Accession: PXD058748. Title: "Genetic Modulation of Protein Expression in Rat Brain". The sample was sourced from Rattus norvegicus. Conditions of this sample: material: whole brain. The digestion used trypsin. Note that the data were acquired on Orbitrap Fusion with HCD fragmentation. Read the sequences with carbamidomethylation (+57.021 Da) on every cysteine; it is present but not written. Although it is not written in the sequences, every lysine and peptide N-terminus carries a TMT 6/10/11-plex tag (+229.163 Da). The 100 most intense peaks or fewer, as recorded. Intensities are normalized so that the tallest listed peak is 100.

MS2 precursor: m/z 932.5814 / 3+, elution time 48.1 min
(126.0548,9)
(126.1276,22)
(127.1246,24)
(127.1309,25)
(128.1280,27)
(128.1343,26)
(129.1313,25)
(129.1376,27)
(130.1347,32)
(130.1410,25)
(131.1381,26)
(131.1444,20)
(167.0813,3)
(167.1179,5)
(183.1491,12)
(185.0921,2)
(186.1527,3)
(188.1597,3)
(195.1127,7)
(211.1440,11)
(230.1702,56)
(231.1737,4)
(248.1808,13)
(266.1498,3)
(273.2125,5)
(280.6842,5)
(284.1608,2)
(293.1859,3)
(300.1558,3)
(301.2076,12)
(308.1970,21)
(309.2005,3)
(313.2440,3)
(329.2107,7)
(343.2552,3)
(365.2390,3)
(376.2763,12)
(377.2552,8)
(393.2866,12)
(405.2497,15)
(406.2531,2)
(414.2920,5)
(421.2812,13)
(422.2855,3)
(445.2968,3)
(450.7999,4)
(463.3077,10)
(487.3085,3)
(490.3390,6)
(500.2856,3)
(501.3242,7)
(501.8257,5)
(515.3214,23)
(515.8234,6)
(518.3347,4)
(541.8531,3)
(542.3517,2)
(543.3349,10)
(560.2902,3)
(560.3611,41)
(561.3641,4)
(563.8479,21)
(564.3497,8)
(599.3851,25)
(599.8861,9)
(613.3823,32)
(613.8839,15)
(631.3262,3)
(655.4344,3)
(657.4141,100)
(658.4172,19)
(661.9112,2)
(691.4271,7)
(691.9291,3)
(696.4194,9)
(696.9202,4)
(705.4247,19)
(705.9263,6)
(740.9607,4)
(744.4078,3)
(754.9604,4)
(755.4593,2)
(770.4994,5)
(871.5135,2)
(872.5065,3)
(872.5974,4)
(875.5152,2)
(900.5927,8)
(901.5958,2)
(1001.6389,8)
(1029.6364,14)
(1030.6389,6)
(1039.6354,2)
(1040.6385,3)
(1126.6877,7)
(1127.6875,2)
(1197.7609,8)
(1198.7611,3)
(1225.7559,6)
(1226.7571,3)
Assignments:
126.1276,reporter
127.1246,reporter
127.1309,reporter
128.1280,reporter
128.1343,reporter
129.1313,reporter
129.1376,reporter
130.1347,reporter
130.1410,reporter
131.1381,reporter
131.1444,reporter
167.0813,PS-H2O internal
167.1179,PP-CO internal
183.1491,LP-CO internal
185.0921,PS internal
195.1127,PP internal
211.1440,LP internal
230.1702,cleaved tag
231.1737,cleaved tag isotope
266.1498,VPS-H2O internal
273.2125,a_1
280.6842,y_3++
284.1608,VPS internal
301.2076,b_1
308.1970,LPP internal
309.2005,LPP internal isotope
329.2107,y_4++
376.2763,y_1
405.2497,LPPP internal
406.2531,LPPP internal isotope
414.2920,b_2
421.2812,PPLI internal
422.2855,PPLI internal isotope
445.2968,y_2-H2O
450.7999,b_4++
463.3077,y_2
487.3085,EK internal
515.3214,b_5++
515.8234,b_5++ isotope
518.3347,PPPLI internal
542.3517,y_3-H2O
543.3349,b_3
560.3611,y_3
561.3641,y_3 isotope
563.8479,b_6++
564.3497,b_6++ isotope
613.3823,b_7++
613.8839,b_7++ isotope
657.4141,y_4
658.4172,y_4 isotope
661.9112,b_8++
696.4194,b_9-H2O++
696.9202,b_9-H2O++ isotope
705.4247,b_9++
705.9263,b_9++ isotope
754.9604,b_10++
755.4593,b_10++ isotope
770.4994,y_5
872.5974,a_4
900.5927,b_4
901.5958,b_4 isotope
1001.6389,a_5
1029.6364,b_5
1030.6389,b_5 isotope
1126.6877,b_6
1127.6875,b_6 isotope
1197.7609,a_7
1198.7611,a_7 isotope
1225.7559,b_7
1226.7571,b_7 isotope
Matches:
  ALEKEPVPSVLPPPLIPPSK, secure, 99%
Mods: only the fixed ones
Calculated monoisotopic mass: 2794.7181 Da
Mass error: +1.5 ppm
Backbone bonds with an ion: 15 of 19
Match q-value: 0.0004
Protein's organism: Rattus norvegicus
Precursor neutral mass: 2794.722 Da
Residues the ladder does not order: L11-L15